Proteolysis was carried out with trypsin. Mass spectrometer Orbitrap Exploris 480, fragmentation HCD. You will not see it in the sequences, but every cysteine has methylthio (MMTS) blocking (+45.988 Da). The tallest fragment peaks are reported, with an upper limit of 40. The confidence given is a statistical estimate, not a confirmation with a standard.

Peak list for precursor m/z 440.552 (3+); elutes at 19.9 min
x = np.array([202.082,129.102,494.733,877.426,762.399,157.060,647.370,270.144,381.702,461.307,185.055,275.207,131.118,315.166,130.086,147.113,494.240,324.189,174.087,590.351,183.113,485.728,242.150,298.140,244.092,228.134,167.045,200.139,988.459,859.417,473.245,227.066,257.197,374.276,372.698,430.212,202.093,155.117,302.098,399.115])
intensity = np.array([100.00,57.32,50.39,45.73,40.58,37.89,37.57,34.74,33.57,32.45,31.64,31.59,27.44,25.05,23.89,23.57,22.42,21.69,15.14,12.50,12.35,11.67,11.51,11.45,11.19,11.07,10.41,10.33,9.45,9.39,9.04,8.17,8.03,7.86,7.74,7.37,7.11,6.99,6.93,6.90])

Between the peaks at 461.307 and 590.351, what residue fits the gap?
Measured gap 129.044 versus residue mass 129.043: a match to glutamate (E).

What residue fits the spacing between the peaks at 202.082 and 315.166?
The two peaks differ by 113.084; this matches leucine or isoleucine (L/I), residue mass 113.084.

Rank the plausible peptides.
  SNLQDN[Deamidated]GESVKK: near certain

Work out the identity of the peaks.
  129.10 y1-18
  130.09 y1-17
  147.11 y1
  174.09 a2
  185.06 b2-17
  200.14 internal NL-28
  202.08 b2
  228.13 internal NL
  242.15 internal LQ
  244.09 internal QD
  257.20 y2-18
  275.21 y2
  298.14 b3-17
  302.10 internal N[Deamidated]GE
  315.17 b3
  324.19 y6^2
  372.70 y7-18^2
  374.28 y3
  381.70 y7^2
  430.21 y8-18^2
  461.31 y4
  494.24 y9-18^2
  494.73 y9-17^2
  590.35 y5
  647.37 y6
  762.40 y7
  859.42 y8-18
  877.43 y8
  988.46 y9-17

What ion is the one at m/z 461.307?
Assignment for m/z 461.307: y4, i.e. the last 4 residues (SVKK), charge 1+.

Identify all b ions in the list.
b2 and b3.